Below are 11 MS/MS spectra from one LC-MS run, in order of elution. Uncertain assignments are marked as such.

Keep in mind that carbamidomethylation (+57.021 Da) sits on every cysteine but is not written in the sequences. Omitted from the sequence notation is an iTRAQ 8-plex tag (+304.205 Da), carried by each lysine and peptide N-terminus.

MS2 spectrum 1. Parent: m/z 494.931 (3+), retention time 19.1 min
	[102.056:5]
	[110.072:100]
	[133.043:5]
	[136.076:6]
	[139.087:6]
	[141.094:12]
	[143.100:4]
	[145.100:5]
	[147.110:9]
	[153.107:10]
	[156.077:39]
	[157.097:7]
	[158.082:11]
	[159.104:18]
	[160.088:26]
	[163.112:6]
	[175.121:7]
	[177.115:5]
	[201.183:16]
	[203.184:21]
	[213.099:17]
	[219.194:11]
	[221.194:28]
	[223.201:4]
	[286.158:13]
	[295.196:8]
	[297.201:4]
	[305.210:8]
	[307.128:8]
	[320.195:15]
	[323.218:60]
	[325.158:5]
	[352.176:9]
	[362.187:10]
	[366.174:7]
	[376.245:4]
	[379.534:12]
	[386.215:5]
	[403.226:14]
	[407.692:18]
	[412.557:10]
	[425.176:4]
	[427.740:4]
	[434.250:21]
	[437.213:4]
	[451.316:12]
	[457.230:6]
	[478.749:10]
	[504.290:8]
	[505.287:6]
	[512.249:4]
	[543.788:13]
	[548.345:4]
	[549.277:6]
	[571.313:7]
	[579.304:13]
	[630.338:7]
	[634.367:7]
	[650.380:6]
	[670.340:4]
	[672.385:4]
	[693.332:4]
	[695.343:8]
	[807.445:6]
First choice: ISEVTHDAIHG 45% or another sequence or form 55%
Ions assigned:
ion	m/z
y2+	213.099
y5+	512.249
y6++	325.158
b3+	634.367
b7++	543.788
b8++	579.304
internal THDA	425.176
internal HDAI	437.213
immonium E	102.056
immonium H	110.072
whole tag	305.210

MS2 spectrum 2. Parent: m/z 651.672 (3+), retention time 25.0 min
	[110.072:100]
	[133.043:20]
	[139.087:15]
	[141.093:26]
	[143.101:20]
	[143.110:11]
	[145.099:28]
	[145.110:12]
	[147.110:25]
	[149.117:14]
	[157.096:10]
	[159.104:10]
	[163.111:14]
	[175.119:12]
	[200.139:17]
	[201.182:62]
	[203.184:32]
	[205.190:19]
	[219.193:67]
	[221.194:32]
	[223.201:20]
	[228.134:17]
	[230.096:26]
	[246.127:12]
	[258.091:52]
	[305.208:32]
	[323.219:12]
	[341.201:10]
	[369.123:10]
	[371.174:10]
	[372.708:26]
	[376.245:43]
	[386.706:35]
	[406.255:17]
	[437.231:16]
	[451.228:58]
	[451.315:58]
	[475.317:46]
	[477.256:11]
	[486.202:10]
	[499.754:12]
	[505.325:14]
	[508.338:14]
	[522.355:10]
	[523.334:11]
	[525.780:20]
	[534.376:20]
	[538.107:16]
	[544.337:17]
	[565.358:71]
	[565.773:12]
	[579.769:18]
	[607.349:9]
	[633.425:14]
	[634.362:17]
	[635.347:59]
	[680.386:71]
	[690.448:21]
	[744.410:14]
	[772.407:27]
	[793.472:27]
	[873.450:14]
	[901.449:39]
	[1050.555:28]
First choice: AVCHEPCLN[+0.9840]GGK with an M+2 precursor 90%
Ions assigned:
ion	m/z
y1+	451.315
y2+	508.338
y3+	565.358
y4+	680.386
y5+	793.472
y6++	477.256
y7+	1050.555
y7++	525.780
b1+	376.245
b2+	475.317
b3+	635.347
b4+	772.407
b4++	386.706
b5+	901.449
b5++	451.228
b6++	499.754
b7++	579.769
a3+	607.349
a4+	744.410
a5+	873.450
internal PC-CO	230.096
internal PC	258.091
internal PCL	371.174
internal PCLN[+0.9840]	486.202
immonium H	110.072
immonium C(cam)	133.043

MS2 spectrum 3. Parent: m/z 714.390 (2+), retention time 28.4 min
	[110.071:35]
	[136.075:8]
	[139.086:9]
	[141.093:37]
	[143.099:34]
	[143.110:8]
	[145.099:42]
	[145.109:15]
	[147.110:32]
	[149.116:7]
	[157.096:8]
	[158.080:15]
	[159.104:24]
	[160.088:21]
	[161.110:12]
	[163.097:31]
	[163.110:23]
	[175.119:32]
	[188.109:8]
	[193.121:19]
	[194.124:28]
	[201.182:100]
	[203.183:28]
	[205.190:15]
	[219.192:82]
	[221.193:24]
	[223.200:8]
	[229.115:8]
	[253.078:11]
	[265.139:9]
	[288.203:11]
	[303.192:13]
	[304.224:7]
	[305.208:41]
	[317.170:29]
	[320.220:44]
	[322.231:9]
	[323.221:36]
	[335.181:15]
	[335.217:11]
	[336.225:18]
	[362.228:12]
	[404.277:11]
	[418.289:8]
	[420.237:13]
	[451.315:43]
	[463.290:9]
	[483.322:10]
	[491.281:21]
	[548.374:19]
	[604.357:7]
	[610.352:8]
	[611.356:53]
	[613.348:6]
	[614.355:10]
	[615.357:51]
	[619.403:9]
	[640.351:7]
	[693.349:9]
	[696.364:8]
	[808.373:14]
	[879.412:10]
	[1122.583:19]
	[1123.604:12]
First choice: WSDDAPK with an M+1 precursor 60% or another sequence or form 40%
Ions assigned:
ion	m/z
y1+	451.315
y2+	548.374
y3+	619.403
b3+	693.349
b4+	808.373
b5+	879.412
a1+	463.290
whole tag	305.208

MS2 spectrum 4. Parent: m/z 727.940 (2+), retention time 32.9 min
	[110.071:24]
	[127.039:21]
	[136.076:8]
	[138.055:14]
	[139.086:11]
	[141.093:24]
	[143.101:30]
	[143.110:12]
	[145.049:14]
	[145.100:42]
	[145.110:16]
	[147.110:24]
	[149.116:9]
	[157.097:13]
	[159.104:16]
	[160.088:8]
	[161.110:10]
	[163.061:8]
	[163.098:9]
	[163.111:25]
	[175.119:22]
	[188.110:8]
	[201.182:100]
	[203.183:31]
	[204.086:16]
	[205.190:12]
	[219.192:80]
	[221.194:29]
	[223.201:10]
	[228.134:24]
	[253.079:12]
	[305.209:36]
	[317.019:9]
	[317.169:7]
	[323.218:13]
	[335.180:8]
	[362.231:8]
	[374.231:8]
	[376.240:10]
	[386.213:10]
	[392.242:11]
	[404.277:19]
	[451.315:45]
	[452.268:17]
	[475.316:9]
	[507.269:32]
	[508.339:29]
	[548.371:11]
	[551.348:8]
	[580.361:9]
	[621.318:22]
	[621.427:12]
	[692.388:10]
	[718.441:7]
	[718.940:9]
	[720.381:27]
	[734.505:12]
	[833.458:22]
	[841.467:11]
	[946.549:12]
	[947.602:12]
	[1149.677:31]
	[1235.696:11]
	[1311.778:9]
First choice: SDNVLLGK with an M+1 precursor 99%
Ions assigned:
ion	m/z
y1+	451.315
y2+	508.339
y3+	621.427
y4+	734.505
y6+	947.602
b1+	392.242
b2+	507.269
b3+	621.318
b4+	720.381
b5+	833.458
b6+	946.549
a4+	692.388
precursor-H2O++	718.441
precursor-NH3++	718.940
whole tag	305.209

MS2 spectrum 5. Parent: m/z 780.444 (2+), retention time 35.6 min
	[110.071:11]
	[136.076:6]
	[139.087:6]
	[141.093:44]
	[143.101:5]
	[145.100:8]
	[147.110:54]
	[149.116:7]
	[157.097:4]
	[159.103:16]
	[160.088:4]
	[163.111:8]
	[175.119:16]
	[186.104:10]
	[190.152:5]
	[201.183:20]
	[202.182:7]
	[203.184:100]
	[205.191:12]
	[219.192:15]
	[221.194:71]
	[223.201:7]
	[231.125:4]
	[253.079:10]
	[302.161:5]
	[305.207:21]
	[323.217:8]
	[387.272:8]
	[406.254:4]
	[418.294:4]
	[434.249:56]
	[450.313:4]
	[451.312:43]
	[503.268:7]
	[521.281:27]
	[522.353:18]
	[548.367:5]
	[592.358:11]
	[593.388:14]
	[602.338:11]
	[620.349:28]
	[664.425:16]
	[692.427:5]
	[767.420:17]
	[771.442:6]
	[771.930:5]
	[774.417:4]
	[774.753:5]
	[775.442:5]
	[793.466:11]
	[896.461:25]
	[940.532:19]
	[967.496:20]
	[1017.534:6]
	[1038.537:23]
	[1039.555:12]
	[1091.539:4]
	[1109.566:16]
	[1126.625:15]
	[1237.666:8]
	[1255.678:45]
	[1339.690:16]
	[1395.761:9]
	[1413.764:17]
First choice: DTVFEAAAK 99%
Ions assigned:
ion	m/z
y1+	451.312
y2+	522.353
y3+	593.388
y4+	664.425
y5+	793.466
y6+	940.532
b2+	521.281
b3+	620.349
b4+	767.420
b5+	896.461
b6+	967.496
b7+	1038.537
b8+	1109.566
b2-H2O+	503.268
b3-H2O+	602.338
a3+	592.358
precursor-H2O++	771.442
precursor-NH3++	771.930

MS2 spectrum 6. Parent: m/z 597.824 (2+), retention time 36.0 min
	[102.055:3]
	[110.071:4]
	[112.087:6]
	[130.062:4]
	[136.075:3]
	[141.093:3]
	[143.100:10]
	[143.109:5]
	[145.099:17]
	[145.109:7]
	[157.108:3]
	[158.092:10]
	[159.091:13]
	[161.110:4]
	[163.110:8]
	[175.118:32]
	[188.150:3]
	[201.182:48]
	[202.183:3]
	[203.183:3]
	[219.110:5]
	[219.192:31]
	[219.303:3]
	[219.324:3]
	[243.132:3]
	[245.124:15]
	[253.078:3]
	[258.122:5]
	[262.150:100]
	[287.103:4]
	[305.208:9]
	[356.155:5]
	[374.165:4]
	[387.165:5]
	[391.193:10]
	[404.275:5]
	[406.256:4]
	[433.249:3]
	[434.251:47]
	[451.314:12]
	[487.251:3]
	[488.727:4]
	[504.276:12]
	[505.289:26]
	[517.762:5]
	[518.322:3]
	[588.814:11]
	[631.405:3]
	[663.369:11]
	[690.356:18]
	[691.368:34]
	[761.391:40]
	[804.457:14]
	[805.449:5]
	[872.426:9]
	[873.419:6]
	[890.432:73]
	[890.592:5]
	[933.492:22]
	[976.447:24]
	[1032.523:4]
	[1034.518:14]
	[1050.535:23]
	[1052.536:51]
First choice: EAWIESR 99%
Ions assigned:
ion	m/z
y1+	175.118
y2+	262.150
y3+	391.193
y4+	504.276
y5+	690.356
y6+	761.391
b1+	434.251
b2+	505.289
b3+	691.368
b4+	804.457
b5+	933.492
y1-H2O+	157.108
y1-NH3+	158.092
y2-NH3+	245.124
y3-NH3+	374.165
y4-NH3+	487.251
a1+	406.256
a3+	663.369
precursor-H2O++	588.814
internal IE	243.132
internal AW	258.122
immonium E	102.055
immonium R-NH3	112.087
immonium W	159.091

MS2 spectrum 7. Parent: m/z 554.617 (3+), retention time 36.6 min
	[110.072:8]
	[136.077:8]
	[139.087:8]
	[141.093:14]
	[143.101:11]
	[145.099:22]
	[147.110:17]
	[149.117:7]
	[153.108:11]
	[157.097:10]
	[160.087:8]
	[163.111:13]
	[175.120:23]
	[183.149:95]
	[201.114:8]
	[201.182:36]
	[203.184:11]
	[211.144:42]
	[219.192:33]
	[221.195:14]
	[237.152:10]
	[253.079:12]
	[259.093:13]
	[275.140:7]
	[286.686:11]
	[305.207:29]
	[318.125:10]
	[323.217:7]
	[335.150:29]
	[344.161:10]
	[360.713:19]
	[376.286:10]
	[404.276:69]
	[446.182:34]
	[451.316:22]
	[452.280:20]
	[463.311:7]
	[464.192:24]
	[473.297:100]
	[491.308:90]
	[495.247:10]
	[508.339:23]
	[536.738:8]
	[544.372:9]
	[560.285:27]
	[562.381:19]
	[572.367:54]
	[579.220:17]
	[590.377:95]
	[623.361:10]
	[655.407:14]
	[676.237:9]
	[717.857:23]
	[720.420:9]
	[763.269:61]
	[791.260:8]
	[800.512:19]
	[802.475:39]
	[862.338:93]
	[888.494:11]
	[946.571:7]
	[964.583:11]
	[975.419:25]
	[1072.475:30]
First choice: VSVPIVSD[-18.0106]DECR 60% or VSVPIVS[-18.0106]DDECR 30%
Ions assigned (top candidate):
ion	m/z
y1+	175.120
y2+	335.150
y3+	464.192
y4+	579.220
y5+	676.237
y6+	763.269
y7+	862.338
y8+	975.419
y9+	1072.475
y9++	536.738
b1+	404.276
b2+	491.308
b3+	590.377
b5+	800.512
y2-NH3+	318.125
y3-H2O+	446.182
b2-H2O+	473.297
b3-H2O+	572.367
a1+	376.286
a2+	463.311
a3+	562.381
internal PI-CO	183.149
internal PI	211.144

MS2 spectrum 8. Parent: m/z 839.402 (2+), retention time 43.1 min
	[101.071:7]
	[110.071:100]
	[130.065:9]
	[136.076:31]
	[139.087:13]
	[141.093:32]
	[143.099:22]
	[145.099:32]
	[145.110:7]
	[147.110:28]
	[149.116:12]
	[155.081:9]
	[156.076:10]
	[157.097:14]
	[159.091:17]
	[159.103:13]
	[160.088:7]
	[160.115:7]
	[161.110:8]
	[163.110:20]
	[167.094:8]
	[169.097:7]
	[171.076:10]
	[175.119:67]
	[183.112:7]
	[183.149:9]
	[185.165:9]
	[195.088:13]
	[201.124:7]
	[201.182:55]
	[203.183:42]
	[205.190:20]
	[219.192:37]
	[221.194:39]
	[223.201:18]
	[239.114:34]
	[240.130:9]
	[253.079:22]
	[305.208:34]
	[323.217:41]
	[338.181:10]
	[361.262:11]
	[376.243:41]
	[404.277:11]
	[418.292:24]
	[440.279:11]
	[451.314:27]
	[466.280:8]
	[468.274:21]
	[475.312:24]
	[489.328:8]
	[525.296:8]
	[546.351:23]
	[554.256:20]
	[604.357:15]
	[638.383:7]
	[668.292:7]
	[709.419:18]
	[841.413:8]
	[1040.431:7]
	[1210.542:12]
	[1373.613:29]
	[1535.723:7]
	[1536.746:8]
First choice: YGLAWN[+0.9840]NYTDR 70% or YGLAWNN[+0.9840]YTDR 15% or another sequence or form 15%
Ions assigned (top candidate):
ion	m/z
y1+	175.119
y4+	554.256
y5+	668.292
y8+	1040.431
y10+	1210.542
b1+	468.274
b2+	525.296
b3+	638.383
b4+	709.419
a1+	440.279
immonium Y	136.076
immonium W	159.091

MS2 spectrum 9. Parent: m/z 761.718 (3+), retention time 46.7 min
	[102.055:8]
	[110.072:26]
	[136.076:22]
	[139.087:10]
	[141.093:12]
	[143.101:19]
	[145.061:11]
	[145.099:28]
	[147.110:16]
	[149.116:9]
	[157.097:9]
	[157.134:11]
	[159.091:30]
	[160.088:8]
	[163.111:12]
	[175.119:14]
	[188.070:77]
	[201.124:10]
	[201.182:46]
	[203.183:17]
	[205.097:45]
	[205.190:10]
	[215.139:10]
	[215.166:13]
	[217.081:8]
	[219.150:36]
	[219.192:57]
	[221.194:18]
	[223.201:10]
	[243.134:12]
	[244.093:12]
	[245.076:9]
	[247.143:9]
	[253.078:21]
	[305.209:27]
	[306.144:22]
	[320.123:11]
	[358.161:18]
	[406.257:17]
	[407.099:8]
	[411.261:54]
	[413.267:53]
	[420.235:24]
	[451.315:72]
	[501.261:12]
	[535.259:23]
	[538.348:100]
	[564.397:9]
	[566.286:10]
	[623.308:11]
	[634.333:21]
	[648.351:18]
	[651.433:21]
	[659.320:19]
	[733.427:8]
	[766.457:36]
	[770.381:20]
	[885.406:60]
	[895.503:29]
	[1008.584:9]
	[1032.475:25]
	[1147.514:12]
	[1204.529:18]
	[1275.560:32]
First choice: TCGFDFN[+0.9840]GAIEDISK 99%
Ions assigned:
ion	m/z
y1+	451.315
y2+	538.348
y3+	651.433
y4+	766.457
y5+	895.503
y6+	1008.584
b1+	406.257
b2+	566.286
b3+	623.308
b4+	770.381
b5+	885.406
b6+	1032.475
b7+	1147.514
b8+	1204.529
b9+	1275.560
internal N[+0.9840]GA	244.093
internal GFD	320.123
internal IED	358.161
immonium E	102.055
whole tag	305.209

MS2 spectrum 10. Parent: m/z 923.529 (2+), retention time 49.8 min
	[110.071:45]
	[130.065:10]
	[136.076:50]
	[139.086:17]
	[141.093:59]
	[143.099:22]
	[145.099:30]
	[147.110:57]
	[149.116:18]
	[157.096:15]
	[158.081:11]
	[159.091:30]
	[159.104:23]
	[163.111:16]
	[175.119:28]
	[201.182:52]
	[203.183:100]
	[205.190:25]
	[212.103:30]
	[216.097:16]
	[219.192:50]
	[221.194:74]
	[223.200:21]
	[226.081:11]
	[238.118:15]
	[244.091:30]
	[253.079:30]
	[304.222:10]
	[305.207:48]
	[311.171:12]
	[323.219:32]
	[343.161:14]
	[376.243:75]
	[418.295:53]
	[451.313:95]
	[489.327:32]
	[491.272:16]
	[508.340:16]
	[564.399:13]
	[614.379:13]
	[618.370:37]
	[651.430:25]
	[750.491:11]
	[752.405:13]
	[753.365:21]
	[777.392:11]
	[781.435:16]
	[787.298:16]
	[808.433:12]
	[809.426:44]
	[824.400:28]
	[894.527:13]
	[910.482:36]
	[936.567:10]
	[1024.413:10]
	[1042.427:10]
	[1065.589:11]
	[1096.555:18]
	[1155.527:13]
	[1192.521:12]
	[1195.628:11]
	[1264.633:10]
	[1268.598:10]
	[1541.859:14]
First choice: ALEYEWVSIK 99%
Ions assigned:
ion	m/z
y1+	451.313
y2+	564.399
y3+	651.430
y4+	750.491
y5+	936.567
b1+	376.243
b2+	489.327
b3+	618.370
b4+	781.435
b5+	910.482
b6+	1096.555
b7+	1195.628
b8-H2O+	1264.633
immonium Y	136.076
immonium W	159.091

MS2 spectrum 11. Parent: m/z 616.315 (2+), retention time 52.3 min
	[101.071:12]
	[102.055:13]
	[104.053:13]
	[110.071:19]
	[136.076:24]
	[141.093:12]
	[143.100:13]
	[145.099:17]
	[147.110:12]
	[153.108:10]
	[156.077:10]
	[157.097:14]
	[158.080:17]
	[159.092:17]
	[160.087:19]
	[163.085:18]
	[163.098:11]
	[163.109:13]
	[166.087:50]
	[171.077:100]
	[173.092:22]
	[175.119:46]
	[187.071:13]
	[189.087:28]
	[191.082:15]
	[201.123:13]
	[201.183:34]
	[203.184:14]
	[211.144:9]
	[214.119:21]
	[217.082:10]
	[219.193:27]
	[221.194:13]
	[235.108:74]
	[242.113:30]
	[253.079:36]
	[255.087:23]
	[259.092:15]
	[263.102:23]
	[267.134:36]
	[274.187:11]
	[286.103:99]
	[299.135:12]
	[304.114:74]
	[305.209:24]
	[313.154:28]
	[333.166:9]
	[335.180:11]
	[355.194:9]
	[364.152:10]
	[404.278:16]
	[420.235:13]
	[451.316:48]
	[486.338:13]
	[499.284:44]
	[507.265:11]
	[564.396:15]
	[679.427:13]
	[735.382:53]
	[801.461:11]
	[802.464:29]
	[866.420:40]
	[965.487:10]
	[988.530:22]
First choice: SLDDMVTF 65% or another sequence or form 35%
Ions assigned:
ion	m/z
y1+	166.087
y2+	267.134
b4+	735.382
b5+	866.420
b6+	965.487
immonium M	104.053

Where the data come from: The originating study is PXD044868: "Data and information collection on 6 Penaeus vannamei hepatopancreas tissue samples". The sample derives from Penaeus vannamei. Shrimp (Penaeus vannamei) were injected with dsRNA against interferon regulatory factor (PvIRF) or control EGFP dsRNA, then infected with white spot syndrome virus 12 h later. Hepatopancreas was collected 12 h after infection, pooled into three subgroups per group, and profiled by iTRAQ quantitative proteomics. Conditions of this sample: material: hepatopancreas; treatment: white spot syndrome virus infection; time: 12 h post infection. Cleavage enzyme: trypsin. Mass spectrometer: Q Exactive HF.